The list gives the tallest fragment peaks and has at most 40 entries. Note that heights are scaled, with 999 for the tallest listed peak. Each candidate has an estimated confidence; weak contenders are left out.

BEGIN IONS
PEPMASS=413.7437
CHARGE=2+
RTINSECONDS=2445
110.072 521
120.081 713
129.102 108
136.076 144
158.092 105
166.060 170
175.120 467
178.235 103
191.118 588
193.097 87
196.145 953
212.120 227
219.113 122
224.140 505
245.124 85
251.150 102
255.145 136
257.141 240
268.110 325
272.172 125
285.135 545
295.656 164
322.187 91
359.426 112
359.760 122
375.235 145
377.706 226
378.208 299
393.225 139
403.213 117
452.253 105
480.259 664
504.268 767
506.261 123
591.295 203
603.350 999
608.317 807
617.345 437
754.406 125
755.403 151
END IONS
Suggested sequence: PPKETVR
Chance of being right: 55%
Precursor neutral mass: 825.473 Da
Marked peaks:
  504.268 y4
  175.120 y1
  375.235 y3
  452.253 b4
  158.092 y1-NH3

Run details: Cleavage enzyme: trypsin. Setup: Orbitrap Fusion Lumos, HCD.